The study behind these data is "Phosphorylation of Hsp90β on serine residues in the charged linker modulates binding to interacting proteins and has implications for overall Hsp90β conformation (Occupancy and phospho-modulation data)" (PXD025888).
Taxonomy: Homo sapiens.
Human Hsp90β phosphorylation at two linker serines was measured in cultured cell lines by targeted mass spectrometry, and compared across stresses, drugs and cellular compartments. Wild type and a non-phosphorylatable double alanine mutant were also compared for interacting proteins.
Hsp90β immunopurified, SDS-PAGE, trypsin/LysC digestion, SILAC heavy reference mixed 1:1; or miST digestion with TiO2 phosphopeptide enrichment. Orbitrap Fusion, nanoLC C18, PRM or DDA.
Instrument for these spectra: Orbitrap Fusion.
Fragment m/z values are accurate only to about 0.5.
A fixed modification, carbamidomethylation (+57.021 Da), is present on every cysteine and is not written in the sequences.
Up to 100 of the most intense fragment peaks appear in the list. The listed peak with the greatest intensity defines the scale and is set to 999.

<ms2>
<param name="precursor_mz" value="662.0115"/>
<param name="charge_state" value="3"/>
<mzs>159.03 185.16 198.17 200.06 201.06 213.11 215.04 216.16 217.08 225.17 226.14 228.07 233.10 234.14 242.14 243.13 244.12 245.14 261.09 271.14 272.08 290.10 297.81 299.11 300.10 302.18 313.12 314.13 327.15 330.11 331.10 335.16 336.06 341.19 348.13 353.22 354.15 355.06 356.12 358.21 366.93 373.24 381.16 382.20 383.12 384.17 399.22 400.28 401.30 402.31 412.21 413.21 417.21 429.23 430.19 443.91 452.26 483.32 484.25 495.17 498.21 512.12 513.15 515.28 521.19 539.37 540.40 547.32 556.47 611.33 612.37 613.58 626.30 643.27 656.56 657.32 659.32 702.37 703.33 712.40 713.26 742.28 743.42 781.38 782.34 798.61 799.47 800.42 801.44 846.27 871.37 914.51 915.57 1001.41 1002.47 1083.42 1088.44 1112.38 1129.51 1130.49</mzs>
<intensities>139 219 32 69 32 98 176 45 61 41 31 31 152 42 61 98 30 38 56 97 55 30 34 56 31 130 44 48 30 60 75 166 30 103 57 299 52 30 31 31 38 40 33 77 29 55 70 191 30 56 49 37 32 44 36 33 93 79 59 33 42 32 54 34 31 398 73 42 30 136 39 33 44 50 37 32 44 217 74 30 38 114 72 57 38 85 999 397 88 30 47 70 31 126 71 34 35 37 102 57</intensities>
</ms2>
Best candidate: LVQAAQMLQSDPYSVPAR(+10.01)
Estimated confidence: 99%
Close rivals: n/a
Share of listed intensity explained: 54%
Protein: Vinculin (VCL, P18206)
Peak assignments: 353.22 = y3 | 452.26 = y4 | 539.37 = y5 | 702.37 = y6 | 799.47 = y7 | 400.28 = y7^2+ | 914.51 = y8 | 1001.41 = y9 | 1129.51 = y10 | 213.11 = b2 | 341.19 = b3 | 412.21 = b4 | 483.32 = b5 | 611.33 = b6 | 742.28 = b7 | 335.16 = y3-18 | 781.38 = y7-18 | 185.16 = y1 or a2 | 354.15 = y3 M+1 | 540.40 = y5 M+1 | 612.37 = b6 M+1 | 703.33 = y6 M+1 | 743.42 = b7 M+1 | 800.42 = y7 M+1 | 915.57 = y8 M+1 | 1002.47 = y9 M+1 | 1130.49 = y10 M+1